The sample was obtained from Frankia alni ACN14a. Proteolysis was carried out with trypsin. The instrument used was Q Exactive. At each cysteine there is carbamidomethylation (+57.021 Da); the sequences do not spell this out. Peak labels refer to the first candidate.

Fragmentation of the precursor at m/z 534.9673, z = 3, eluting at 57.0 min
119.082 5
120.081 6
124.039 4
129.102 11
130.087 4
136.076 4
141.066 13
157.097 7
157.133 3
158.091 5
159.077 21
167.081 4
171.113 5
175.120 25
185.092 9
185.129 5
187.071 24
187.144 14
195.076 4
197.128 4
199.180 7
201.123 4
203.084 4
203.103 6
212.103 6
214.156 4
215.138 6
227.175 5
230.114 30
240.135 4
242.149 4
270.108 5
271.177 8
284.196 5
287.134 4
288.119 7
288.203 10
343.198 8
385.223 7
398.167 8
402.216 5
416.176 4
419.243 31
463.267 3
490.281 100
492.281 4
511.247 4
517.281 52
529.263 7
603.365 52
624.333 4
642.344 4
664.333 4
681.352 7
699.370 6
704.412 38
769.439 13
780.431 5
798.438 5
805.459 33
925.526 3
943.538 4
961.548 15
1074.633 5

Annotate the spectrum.
y1 at 175.120, y2 at 288.203, y3 at 419.243, y4 at 490.281, y5 at 603.365, y6 at 704.412, y7 at 805.459, y9 at 961.548, y10 at 1074.633, b2 at 187.071, b3 at 288.119, b4 at 416.176, b5 at 529.263, b6 at 642.344, b7 at 699.370, b8 at 798.438, y1-NH3 at 158.091, y2-NH3 at 271.177, y3-NH3 at 402.216, y9-H2O at 943.538, b3-H2O at 270.108, b4-H2O at 398.167, b5-H2O at 511.247, b6-H2O at 624.333, b7-H2O at 681.352, b8-H2O at 780.431, a2 at 159.077, int(GV-CO) at 129.102, int(GV) at 157.097, int(LA-CO) at 157.133, int(LG) at 171.113, int(TT-H2O) at 185.092, int(LA) at 185.129, int(TL-CO) at 187.144, int(TL-H2O) at 197.128, int(IL-CO) at 199.180, int(VT) at 201.123, int(AM) at 203.084, int(TT) at 203.103, int(TQ-H2O) at 212.103, int(QI-CO) at 214.156, int(TL) at 215.138, int(IL) at 227.175, int(TQ) at 230.114, int(QI) at 242.149, int(ILG) at 284.196, int(TQI) at 343.198

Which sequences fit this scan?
{"GETQILGVTTLAMLR": "confident"}

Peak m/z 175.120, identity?
m/z 175.120 is labelled y1, which refers to the last residue (R), charge 1+.

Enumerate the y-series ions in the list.
y1, y2, y3, y4, y5, y6, y7, y9 and y10.

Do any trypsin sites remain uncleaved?
The peptide contains none.

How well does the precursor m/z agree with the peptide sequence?
With a calculated m/z of 534.9676, the error comes to -0.6 ppm.